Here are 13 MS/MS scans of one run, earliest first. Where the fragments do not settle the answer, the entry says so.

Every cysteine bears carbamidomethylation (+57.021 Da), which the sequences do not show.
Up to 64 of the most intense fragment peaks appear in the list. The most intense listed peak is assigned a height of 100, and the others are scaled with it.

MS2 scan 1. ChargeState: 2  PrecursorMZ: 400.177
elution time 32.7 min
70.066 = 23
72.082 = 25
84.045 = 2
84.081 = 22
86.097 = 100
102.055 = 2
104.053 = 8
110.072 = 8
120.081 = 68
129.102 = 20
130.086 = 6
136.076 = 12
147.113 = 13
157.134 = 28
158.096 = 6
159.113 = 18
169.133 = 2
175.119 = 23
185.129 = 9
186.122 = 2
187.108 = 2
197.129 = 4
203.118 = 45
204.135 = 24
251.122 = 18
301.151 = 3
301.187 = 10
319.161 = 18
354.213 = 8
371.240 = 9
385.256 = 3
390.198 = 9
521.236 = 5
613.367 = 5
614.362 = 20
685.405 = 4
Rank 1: FMMAN[Deamidated]GK (confidence 99%)
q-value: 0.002
Explained peaks: 84.081 is Imm-K-NH3, 104.053 is Imm-M, 120.081 is Imm-F, 129.102 is y1-H2O+, 130.086 is y1-NH3+, 147.113 is y1+, 186.122 is y2-H2O+, 187.108 is y2-NH3+, 204.135 is y2+, 251.122 is a2+, 301.151 is y3-H2O+, 319.161 is y3+, 390.198 is y4+, 521.236 is y5+

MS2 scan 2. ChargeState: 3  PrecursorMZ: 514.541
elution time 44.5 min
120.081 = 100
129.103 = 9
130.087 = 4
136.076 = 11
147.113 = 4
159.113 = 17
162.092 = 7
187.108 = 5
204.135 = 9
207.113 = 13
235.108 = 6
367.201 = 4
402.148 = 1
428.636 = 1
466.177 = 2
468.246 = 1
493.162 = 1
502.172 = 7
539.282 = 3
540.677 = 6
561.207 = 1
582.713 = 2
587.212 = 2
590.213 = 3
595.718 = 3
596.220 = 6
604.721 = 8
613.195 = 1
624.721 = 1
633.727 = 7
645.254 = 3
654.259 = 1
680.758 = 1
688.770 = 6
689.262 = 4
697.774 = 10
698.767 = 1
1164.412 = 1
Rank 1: FSVSGEGEGDATYGK, carrying a calcium ion in place of two protons (+37.947 Da) at an undetermined site (confidence 90%)
Explained peaks: 120.081 is Imm-F, 129.103 is y1-H2O+, 130.087 is y1-NH3+, 136.076 is Imm-Y, 147.113 is y1+, 187.108 is y2-NH3+, 204.135 is y2+, 207.113 is a2+, 235.108 is b2+, 367.201 is y3+, 468.246 is y4+, 539.282 is y5+, 561.207 is y11++, 595.718 is y12-H2O++, 604.721 is y12++, 645.254 is y13-H2O++, 654.259 is y13++, 688.770 is y14-H2O++, 689.262 is y14-NH3++, 697.774 is y14++

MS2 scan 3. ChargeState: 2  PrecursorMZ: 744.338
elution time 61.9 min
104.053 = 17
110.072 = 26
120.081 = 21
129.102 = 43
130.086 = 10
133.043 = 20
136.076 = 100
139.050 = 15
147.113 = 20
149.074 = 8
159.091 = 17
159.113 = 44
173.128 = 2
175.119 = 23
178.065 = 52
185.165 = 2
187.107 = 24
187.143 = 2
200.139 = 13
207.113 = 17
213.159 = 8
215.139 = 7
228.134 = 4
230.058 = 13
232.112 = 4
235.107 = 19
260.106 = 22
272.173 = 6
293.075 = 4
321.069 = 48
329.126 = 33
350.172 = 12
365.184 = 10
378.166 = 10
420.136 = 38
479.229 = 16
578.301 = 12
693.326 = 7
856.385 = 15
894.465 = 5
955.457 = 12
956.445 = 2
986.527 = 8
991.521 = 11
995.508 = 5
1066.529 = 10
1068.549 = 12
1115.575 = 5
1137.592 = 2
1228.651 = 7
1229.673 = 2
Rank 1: CCVLVYDVNSMK (confidence 99%)
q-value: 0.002
Explained peaks: 104.053 is Imm-M, 129.102 is y1-H2O+, 130.086 is y1-NH3+, 133.043 is a1+, 136.076 is Imm-Y, 147.113 is y1+, 185.165 is int. VL-CO, 213.159 is int. VL, 232.112 is int. CV-CO, 260.106 is int. CV, 293.075 is a2+, 321.069 is b2+, 365.184 is y3+, 378.166 is int. VYD, 420.136 is b3+, 479.229 is y4+, 578.301 is y5+, 693.326 is y6+, 856.385 is y7+, 955.457 is y8+, 1068.549 is y9+

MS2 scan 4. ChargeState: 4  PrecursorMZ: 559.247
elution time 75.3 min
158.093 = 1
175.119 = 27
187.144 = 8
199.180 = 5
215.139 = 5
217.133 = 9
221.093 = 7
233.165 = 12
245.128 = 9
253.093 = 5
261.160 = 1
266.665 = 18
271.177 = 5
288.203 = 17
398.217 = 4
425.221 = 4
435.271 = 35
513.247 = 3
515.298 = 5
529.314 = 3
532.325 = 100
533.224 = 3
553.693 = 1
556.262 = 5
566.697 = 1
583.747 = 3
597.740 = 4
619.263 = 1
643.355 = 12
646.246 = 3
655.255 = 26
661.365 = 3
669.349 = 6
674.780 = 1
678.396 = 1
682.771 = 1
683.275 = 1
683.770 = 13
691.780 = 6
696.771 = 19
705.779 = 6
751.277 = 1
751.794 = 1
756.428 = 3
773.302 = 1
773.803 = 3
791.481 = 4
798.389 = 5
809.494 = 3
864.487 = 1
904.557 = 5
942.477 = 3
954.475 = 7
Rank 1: LFHDESLANEDTYEPFLR and a calcium ion in place of two protons (+37.947 Da), position not fixed by the fragments (confidence 90%)
Explained peaks: 158.093 is y1-NH3+, 175.119 is y1+, 217.133 is int. PF-CO, 233.165 is a2+, 245.128 is int. PF, 253.093 is int. HD, 261.160 is b2+, 266.665 is y4++, 271.177 is y2-NH3+, 288.203 is y2+, 398.217 is b3+, 435.271 is y3+, 513.247 is b4+, 515.298 is y4-NH3+, 532.325 is y4+, 597.740 is b10++, 643.355 is y5-H2O+, 646.246 is b11-H2O++, 655.255 is b11++, 661.365 is y5+, 696.771 is b12-H2O++, 705.779 is b12++

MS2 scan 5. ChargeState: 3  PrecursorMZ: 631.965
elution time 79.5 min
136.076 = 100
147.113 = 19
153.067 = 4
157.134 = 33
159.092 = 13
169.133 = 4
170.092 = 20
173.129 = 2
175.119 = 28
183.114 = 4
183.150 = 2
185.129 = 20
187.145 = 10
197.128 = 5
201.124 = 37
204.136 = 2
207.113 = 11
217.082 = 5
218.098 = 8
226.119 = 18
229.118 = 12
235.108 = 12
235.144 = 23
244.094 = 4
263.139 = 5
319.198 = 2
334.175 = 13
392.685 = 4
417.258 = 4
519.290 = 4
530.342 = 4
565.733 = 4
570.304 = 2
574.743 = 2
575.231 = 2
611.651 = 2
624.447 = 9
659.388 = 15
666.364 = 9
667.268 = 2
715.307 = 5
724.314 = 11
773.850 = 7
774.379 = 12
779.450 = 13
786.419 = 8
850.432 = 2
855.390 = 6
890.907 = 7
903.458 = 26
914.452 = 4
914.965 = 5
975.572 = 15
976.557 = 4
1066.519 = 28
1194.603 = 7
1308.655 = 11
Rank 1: LAYVALDYEQELETAK plus a calcium ion in place of two protons (+37.947 Da), site not determined (confidence 40%)
Explained peaks: 136.076 is Imm-Y, 147.113 is y1+, 157.134 is a2+, 185.129 is b2+, 201.124 is y2-NH3+, 319.198 is y3+, 334.175 is int. AYV, 565.733 is y9-H2O++, 574.743 is y9++, 715.307 is y12-H2O++, 724.314 is y12++, 773.850 is y13++, 855.390 is y14++, 890.907 is y15++

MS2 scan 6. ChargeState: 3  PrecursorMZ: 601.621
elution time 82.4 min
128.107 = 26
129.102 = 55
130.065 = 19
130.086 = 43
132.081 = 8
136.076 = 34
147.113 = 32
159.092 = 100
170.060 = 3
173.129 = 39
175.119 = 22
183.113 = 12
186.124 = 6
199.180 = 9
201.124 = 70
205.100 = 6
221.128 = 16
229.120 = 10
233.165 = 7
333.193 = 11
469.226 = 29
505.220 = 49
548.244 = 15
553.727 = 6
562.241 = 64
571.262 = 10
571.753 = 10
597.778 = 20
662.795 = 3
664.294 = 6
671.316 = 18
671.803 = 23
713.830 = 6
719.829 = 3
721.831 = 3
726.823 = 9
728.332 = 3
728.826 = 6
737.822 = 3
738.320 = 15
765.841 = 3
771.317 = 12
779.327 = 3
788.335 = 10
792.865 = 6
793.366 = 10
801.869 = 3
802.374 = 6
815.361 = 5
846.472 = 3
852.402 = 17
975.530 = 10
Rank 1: VTFISNPPDNVFTWK with a potassium ion in place of a proton (+37.956 Da) (unlocalised) (confidence 90%)
Explained peaks: 129.102 is y1-H2O+, 130.086 is y1-NH3+, 147.113 is y1+, 159.092 is Imm-W, 173.129 is a2+, 183.113 is b2-H2O+, 201.124 is b2+, 333.193 is y2+, 562.241 is y9-H2O++, 571.262 is y9++, 662.795 is y11-H2O++, 671.803 is y11++, 719.829 is y12-NH3++, 728.332 is y12++, 792.865 is y13-H2O++, 793.366 is y13-NH3++, 801.869 is y13++, 852.402 is y14++

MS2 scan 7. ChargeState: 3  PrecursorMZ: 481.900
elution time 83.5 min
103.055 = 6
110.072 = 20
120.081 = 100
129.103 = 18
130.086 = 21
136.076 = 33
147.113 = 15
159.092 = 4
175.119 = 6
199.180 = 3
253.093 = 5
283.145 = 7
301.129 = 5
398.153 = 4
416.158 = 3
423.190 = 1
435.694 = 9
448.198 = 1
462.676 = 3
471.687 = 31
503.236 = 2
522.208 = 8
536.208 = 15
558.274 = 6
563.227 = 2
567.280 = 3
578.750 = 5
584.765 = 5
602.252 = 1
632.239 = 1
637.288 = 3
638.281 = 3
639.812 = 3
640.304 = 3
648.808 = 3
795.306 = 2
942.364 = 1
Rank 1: FYHDLIDELIK plus a calcium ion in place of two protons (+37.947 Da), site not determined (confidence 75%) or FYHDLIDELLK, carrying a calcium ion in place of two protons (+37.947 Da) at an undetermined site (confidence 15%)
I/L variants: identical fragment masses.
Explained peaks under the best match: 110.072 is Imm-H, 120.081 is Imm-F, 129.103 is y1-H2O+, 130.086 is y1-NH3+, 136.076 is Imm-Y, 147.113 is y1+, 253.093 is int. HD, 283.145 is a2+, 301.129 is int. YH, 416.158 is int. YHD, 448.198 is b3+, 471.687 is b7++, 536.208 is b8++, 558.274 is y9-H2O++, 563.227 is b4+, 567.280 is y9++, 637.288 is y5-H2O+, 639.812 is y10-H2O++, 640.304 is y10-NH3++, 648.808 is y10++, 942.364 is b7+

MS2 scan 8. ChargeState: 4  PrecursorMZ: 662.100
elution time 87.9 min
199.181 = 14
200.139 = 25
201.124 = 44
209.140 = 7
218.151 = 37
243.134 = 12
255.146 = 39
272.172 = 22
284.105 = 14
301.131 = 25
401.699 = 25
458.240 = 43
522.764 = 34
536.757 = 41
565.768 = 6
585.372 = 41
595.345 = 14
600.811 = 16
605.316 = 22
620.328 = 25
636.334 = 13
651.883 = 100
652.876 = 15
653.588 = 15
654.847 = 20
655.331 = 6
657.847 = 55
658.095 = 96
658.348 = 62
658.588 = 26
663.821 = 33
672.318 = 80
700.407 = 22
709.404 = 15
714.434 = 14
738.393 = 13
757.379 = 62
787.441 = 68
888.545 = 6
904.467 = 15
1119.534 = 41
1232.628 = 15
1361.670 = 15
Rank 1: NLHVLSQLEGVDLGIYRDTVLPR with a potassium ion in place of a proton (+37.956 Da) (unlocalised) (confidence 40%)
Explained peaks: 200.139 is a2+, 201.124 is int. LS, 255.146 is y2-NH3+, 272.172 is y2+, 536.757 is b9++, 585.372 is y5+, 595.345 is y10++, 651.883 is y11++, 657.847 is p-NH3++++, 658.095 is p-NH3++++ M+1, 658.348 is p-NH3++++ M+2, 663.821 is b12-NH3++, 672.318 is b12++, 700.407 is y6+, 709.404 is y12++, 757.379 is b14++, 787.441 is y14++

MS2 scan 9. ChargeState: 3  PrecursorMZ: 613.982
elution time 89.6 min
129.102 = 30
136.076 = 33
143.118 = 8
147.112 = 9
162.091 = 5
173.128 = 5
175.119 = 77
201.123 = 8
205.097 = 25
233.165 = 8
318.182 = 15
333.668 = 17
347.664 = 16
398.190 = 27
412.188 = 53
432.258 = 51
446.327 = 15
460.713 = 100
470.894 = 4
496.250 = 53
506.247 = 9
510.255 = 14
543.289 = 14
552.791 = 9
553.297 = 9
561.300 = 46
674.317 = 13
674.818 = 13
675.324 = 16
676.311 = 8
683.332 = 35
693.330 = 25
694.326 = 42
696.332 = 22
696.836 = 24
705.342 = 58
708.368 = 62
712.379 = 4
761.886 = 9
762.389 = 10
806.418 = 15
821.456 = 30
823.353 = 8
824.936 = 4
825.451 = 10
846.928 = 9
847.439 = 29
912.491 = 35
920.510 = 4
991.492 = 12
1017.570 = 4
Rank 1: FGIIPQEPVLFEGTVR plus a calcium ion in place of two protons (+37.947 Da), site not determined (confidence 90%)
Explained peaks: 175.119 is y1+, 205.097 is b2+, 318.182 is b3+, 432.258 is y4+, 543.289 is y5-H2O+, 561.300 is y5+, 696.332 is y12-H2O++, 696.836 is y12-NH3++, 705.342 is y12++, 708.368 is y6+, 761.886 is y13++, 762.389 is y13++ M+1, 821.456 is y7+, 823.353 is b7+, 846.928 is y15++, 920.510 is y8+, 1017.570 is y9+

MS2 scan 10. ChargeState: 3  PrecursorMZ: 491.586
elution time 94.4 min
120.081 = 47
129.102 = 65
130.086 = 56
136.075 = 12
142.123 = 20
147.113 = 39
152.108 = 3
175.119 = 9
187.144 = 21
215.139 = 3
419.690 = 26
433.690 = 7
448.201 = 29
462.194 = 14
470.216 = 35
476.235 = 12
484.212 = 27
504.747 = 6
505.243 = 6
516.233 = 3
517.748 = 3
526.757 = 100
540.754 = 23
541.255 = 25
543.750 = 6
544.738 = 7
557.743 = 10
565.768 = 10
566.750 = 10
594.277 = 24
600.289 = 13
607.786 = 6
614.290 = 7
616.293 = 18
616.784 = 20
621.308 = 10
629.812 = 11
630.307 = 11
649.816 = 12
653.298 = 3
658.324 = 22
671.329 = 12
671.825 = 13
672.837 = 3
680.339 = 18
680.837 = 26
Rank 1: unknown

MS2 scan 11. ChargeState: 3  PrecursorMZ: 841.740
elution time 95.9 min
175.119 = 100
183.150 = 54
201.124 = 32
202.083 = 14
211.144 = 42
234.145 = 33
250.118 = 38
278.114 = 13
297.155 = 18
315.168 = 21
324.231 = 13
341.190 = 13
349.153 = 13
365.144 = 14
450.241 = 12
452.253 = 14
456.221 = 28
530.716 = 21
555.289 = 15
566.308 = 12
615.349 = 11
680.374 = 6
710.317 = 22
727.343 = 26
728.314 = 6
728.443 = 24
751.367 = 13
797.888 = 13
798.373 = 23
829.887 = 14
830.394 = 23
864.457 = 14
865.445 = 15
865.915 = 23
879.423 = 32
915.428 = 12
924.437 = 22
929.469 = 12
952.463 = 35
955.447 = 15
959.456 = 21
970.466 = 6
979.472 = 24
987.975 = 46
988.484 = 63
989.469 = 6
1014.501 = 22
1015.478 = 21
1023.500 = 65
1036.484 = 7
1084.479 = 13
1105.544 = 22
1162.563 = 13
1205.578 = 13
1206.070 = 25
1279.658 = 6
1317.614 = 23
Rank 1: no peptide assigned

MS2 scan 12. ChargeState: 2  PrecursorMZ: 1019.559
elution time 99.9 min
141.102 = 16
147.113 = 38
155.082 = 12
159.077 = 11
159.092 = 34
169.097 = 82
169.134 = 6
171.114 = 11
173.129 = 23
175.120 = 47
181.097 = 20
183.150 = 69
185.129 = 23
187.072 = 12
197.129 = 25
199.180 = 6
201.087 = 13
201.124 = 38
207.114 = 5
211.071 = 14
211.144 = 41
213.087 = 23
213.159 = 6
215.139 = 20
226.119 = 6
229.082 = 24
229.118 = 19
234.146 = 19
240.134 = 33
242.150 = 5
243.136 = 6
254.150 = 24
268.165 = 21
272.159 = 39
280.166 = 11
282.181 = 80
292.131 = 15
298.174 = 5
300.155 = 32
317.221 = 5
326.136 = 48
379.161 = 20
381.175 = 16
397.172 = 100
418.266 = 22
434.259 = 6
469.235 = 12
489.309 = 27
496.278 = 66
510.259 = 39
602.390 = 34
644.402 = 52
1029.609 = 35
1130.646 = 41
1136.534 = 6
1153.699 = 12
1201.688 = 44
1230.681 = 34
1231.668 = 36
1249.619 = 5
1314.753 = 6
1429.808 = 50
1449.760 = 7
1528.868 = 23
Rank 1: [Acetyl]-DAPALVDLATGQEILATGIK (confidence 85%)
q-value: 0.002
Explained peaks: 147.113 is y1+, 201.087 is a2+, 211.071 is b2-H2O+, 229.082 is b2+, 240.134 is int. APA, 282.181 is int. PAL, 300.155 is int. DLA, 317.221 is y3+, 326.136 is b3+, 379.161 is b4-H2O+, 397.172 is b4+, 418.266 is y4+, 489.309 is y5+, 496.278 is int. PALVD, 510.259 is b5+, 602.390 is y6+, 1029.609 is y10+, 1130.646 is y11+, 1201.688 is y12+, 1314.753 is y13+, 1429.808 is y14+, 1528.868 is y15+

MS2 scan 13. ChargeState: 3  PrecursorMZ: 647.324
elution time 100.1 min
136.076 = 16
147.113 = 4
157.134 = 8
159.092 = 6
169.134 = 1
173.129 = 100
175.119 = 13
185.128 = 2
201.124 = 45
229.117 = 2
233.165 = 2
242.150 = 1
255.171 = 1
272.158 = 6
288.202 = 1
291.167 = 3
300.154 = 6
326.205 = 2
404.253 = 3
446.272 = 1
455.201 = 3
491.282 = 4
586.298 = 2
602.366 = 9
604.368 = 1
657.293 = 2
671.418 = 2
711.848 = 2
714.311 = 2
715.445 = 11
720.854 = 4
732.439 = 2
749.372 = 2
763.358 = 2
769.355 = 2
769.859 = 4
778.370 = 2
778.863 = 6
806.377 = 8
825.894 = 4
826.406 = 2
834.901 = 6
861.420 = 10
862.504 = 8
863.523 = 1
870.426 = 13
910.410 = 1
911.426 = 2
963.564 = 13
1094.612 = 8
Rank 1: SLALDIEELADQLSLGSK with a calcium ion in place of two protons (+37.947 Da); the site is not settled (confidence 90%)
Explained peaks: 147.113 is y1+, 157.134 is int. LA-CO, 173.129 is a2+, 185.128 is int. LA, 201.124 is b2+, 229.117 is int. LD, 242.150 is int. QL, 272.158 is b3+, 291.167 is y3+, 300.154 is int. ALD, 404.253 is y4+, 491.282 is y5+, 604.368 is y6+, 711.848 is y13-H2O++, 720.854 is y13++, 732.439 is y7+, 769.355 is y14-H2O++, 769.859 is y14-NH3++, 778.370 is y14++, 825.894 is y15-H2O++, 826.406 is y15-NH3++, 834.901 is y15++, 861.420 is y16-H2O++, 870.426 is y16++

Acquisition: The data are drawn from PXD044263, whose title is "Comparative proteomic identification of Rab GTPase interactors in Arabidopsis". The biological source of the sample is Arabidopsis thaliana. Sample details: strain: Col-0; material: roots; treatment: naphthyl acetic acid; dose: 5 µM; time: 3 days after treatment (17 days growth); medium: 0.3x Murashige and Skoog, 1% sucrose, liquid; extract: anti-GFP co-immunoprecipitation of crosslinked microsomes. Proteolysis: trypsin. Run on Q Exactive.